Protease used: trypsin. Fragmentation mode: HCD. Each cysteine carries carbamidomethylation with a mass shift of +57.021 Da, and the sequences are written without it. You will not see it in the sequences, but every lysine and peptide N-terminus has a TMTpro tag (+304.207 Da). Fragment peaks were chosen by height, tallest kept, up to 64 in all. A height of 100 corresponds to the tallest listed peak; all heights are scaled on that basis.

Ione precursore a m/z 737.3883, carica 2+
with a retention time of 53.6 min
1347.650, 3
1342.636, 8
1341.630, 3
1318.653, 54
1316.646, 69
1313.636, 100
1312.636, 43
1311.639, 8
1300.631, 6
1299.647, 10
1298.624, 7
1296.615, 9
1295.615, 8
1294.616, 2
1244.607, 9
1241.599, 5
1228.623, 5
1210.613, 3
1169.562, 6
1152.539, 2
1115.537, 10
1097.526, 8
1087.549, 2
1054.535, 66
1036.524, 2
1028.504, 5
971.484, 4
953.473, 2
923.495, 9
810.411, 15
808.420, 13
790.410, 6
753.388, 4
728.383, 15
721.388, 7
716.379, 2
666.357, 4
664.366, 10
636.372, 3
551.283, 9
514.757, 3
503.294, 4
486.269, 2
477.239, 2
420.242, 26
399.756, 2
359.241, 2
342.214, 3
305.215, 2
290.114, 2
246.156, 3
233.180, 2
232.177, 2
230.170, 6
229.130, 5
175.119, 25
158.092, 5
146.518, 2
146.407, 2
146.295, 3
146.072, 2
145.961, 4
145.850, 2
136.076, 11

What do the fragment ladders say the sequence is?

With m/z 737.3883 and charge 2+, the precursor has a neutral mass of 1472.762 Da.

y series, read from the C-terminus, starting from water plus a proton (19.018):
y1 175.119: +156.101 = R
y2 246.156: +71.037 = A
y3 359.241: +113.085 = L/I
y5 503.294: +144.053 = a gap that may be G + S (this step gives no order)
y6 666.357: +163.063 = Y
y7 753.388: +87.031 = S
y8 810.411: +57.023 = G
y9 923.495: +113.084 = L/I
y10 1054.535: +131.040 = M
Last y -> MH+ (whole peptide): 419.23 = D with the terminal +304.21

b series, reading in from the N-terminus, initial value a proton (1.007):
b1 420.242: +419.235 = D with the terminal +304.21
b2 551.283: +131.041 = M
b3 664.366: +113.083 = L/I
b4 721.388: +57.022 = G
b5 808.420: +87.032 = S
b6 971.484: +163.064 = Y
b7 1028.504: +57.020 = G
b8 1115.537: +87.033 = S
b9 1228.623: +113.086 = L/I
b10 1299.647: +71.024 = A
What is left from the last b ion to MH+ less water: 156.11 = R

Peptide match DMLGSYGSLAR; calc. mass 1472.762 Da. These steps cannot tell L from I.

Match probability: 0.99
Peaks accounted for:
1054.535 → y10
420.242 → b1
175.119 → y1
810.411 → y8
728.383 → prec-H2O^2
808.420 → b5
136.076 → Y immonium
664.366 → b3
1115.537 → b8
1299.647 → b10
923.495 → y9
551.283 → b2
1097.526 → b8-H2O
721.388 → b4
790.410 → b5-H2O
158.092 → y1-NH3
229.130 → y2-NH3
1028.504 → b7
1228.623 → b9
503.294 → y5
971.484 → b6
753.388 → y7
666.357 → y6
1210.613 → b9-H2O
342.214 → y3-NH3
246.156 → y2
636.372 → a3
1036.524 → y10-H2O
953.473 → b6-H2O
359.241 → y3
305.215 → tag ion
486.269 → y5-NH3
1087.549 → a8